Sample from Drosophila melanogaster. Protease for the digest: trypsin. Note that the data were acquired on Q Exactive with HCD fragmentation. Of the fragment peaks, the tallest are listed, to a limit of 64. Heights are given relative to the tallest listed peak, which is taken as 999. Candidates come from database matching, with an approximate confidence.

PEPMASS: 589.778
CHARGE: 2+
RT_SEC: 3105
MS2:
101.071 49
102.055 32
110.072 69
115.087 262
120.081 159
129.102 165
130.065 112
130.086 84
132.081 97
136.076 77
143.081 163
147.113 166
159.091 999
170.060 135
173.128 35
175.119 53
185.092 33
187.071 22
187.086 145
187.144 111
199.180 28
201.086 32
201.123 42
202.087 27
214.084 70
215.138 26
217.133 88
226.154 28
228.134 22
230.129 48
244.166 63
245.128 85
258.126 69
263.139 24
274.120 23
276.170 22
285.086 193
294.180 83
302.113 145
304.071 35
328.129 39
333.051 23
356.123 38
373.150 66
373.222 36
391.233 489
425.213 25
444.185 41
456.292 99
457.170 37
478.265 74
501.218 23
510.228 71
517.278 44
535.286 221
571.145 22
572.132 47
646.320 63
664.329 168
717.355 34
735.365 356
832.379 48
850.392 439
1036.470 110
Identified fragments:
* 159.091 = imm(W)
* 391.233 = y3
* 850.392 = y8
* 735.365 = y7
* 115.087 = a2
* 535.286 = y5
* 664.329 = y6
* 147.113 = y1
* 129.102 = y1-H2O
* 143.081 = b2
* 120.081 = imm(F)
* 302.113 = internal WD
* 1036.470 = y9
* 217.133 = internal PF-CO
* 245.128 = internal PF
* 130.086 = y1-NH3
* 294.180 = y2
* 478.265 = y4
* 510.228 = y9-NH3²⁺
* 373.150 = internal AWD
* 646.320 = y6-H2O
* 832.379 = y8-H2O
* 517.278 = y5-H2O
* 444.185 = b4
* 373.222 = y3-H2O
* 717.355 = y7-H2O
* 185.092 = internal SP
* 201.086 = internal AE
* 102.055 = imm(E)
* 274.120 = internal WD-CO
* 187.071 = internal DA
* 276.170 = y2-H2O
Suggested sequence: AAWDAEGSPFK
ID confidence: 99%
Next best: n/a
Theoretical neutral mass: 1177.5404 Da; Intensity explained: 72%; Source protein: Nuclear migration protein nudC (Dmel\CG31251, Q8IN95); Protein's organism: Drosophila melanogaster; Observed mass: 1177.541 Da; Residues the ladder does not order: none